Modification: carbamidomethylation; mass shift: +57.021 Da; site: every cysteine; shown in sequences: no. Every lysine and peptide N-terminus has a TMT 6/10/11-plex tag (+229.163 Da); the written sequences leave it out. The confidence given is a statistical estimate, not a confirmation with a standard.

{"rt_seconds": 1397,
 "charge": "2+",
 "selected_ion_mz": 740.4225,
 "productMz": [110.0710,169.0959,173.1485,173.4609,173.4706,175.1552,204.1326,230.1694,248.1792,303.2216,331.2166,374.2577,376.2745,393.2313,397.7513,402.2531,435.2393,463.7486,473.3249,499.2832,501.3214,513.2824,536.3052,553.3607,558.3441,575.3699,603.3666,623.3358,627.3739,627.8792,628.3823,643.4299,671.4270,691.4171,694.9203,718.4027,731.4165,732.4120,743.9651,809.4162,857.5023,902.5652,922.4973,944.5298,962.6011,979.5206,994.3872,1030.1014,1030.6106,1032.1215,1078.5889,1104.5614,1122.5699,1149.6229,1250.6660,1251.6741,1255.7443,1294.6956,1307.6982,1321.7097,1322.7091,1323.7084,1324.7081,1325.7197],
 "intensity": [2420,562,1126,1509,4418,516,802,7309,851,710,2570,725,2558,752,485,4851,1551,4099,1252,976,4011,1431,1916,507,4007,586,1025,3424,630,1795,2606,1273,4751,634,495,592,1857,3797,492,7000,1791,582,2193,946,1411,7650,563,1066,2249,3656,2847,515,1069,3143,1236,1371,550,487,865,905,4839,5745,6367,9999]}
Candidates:
- TAVGIWSCK | 99%
Modified residues: only the fixed ones | Molecular formula: C61[13C]8H112N14[15N]2O17S | Calculated monoisotopic mass: 1478.8321 Da | Precursor error: -1.1 ppm | Share of listed intensity explained: 46% | Protein: 60S ribosomal protein L43-like protein (CTHT_0026110, G0S6B0) | Position in protein: 50-58
Fragment assignments:
376.2745 y1
536.3052 y2
623.3358 y3
809.4162 y4
922.4973 y5
979.5206 y6
1078.5889 y7
1149.6229 y8
331.2166 b1
402.2531 b2
501.3214 b3
558.3441 b4
671.4270 b5
857.5023 b6
944.5298 b7
1104.5614 b8
303.2216 a1
374.2577 a2
473.3249 a3
643.4299 a5
731.4165 prec-H2O++
230.1694 tag ion

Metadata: Organism: Thermochaetoides thermophila. Experimental condition: strain: CGMCC 3.17990; material: mycelium; medium: CCM medium; time: 3 days growth; temperature: 30, 50 and 55 °C mixed in one TMT set; fraction: 7. Digestion protease: trypsin. Recorded with HCD fragmentation (instrument: Q Exactive Plus).